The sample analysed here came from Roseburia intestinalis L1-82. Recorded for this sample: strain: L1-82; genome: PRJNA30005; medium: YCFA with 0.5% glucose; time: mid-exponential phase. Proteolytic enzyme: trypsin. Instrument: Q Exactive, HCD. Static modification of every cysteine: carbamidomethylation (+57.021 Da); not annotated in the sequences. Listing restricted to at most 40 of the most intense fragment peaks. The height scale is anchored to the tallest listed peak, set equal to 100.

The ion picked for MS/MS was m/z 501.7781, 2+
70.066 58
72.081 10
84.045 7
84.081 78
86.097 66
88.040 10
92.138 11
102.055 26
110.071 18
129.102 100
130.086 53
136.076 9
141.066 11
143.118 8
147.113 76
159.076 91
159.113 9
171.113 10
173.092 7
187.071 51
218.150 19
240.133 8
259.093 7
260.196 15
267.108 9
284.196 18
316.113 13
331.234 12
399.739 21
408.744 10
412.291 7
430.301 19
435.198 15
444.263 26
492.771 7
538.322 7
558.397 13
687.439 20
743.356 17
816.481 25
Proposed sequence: DAEEKGLLK, high
Molecular formula: C43H75N11O16
Mass error: +2.3 ppm
Bonds covered: 7 of 8
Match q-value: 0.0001
Observed mass: 1001.542 Da
Stretches of unproven order: G6-L7
Matched peaks:
70.066 58 unknown
72.081 10 unknown
84.045 7 E-H2O immonium
84.081 78 K-NH3 immonium
86.097 66 L/I immonium
88.040 10 a1
92.138 11 unknown
102.055 26 E immonium
110.071 18 unknown
129.102 100 y1-H2O
130.086 53 y1-NH3
136.076 9 unknown
141.066 11 unknown
143.118 8 internal-GL-CO
147.113 76 y1
159.076 91 a2
159.113 9 unknown
171.113 10 internal-GL
173.092 7 unknown
187.071 51 b2
218.150 19 unknown
240.133 8 unknown
259.093 7 internal-EE
260.196 15 y2
267.108 9 unknown
284.196 18 internal-GLL
316.113 13 b3
331.234 12 unknown
399.739 21 y7-H2O²⁺
408.744 10 y7²⁺
412.291 7 y4-H2O
430.301 19 y4
435.198 15 unknown
444.263 26 y8²⁺
492.771 7 precursor-H2O²⁺
538.322 7 unknown
558.397 13 y5
687.439 20 y6
743.356 17 b7
816.481 25 y7